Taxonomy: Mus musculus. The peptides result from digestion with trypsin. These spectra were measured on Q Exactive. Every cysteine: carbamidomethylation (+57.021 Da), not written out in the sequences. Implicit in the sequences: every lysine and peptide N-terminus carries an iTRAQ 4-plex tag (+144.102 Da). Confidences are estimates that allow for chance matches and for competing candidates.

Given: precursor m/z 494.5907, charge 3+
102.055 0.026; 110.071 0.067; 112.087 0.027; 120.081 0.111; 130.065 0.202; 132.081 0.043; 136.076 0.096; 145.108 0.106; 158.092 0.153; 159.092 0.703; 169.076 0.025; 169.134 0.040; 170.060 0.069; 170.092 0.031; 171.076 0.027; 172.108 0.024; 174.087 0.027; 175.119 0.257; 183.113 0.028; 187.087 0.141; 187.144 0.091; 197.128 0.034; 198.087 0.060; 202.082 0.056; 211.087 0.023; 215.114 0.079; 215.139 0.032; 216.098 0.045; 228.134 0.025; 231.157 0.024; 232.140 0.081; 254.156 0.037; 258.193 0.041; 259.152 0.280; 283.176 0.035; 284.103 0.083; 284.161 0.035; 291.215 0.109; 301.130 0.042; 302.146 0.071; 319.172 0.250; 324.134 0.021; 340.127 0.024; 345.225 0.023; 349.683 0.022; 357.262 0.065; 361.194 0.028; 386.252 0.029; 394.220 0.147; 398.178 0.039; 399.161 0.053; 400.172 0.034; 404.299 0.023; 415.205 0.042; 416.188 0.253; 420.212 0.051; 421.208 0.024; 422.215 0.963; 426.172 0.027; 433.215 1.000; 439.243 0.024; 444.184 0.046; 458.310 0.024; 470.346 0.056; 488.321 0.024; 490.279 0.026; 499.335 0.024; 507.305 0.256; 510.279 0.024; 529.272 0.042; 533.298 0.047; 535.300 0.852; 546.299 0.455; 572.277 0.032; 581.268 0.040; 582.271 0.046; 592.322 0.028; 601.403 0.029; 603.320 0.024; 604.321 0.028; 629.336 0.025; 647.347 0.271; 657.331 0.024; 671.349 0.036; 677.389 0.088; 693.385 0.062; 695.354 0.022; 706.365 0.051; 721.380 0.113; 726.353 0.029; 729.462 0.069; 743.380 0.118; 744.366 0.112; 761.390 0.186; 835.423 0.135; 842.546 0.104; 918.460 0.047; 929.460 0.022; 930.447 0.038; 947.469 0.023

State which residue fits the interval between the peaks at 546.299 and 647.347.
Gap: 101.048 | Match: threonine (T) | Residue mass: 101.048

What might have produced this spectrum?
{"NYIWNTLNSGR": 0.99}

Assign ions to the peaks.
112.09 [imm(R-NH3)], 136.08 [imm(Y)], 145.11 [whole tag], 158.09 [y1-NH3], 159.09 [imm(W)], 174.09 [int. NS-CO], 175.12 [y1], 187.14 [int. TL-CO], 197.13 [int. TL-H2O], 198.09 [int. NT-H2O], 202.08 [int. NS], 215.11 [y2-NH3], 215.14 [int. TL], 216.10 [int. NT], 228.13 [int. LN], 231.16 [a1], 232.14 [y2], 259.15 [b1], 301.13 [int. WN], 302.15 [y3-NH3], 319.17 [y3], 394.22 [a2], 415.21 [y4-H2O], 416.19 [y4-NH3], 422.22 [b2], 433.22 [y4], 507.31 [a3], 529.27 [y5-NH3], 535.30 [b3], 546.30 [y5], 629.34 [y6-H2O], 647.35 [y6], 693.39 [a4], 721.38 [b4], 743.38 [y7-H2O], 744.37 [y7-NH3], 761.39 [y7], 835.42 [b5], 918.46 [b6-H2O], 929.46 [y8-H2O], 930.45 [y8-NH3], 947.47 [y8]

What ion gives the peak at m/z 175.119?
The identity of the m/z 175.119 peak is y1: the last residue (R), charge 1+.

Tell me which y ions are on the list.
y1, y2, y3, y4, y5, y6, y7 and y8.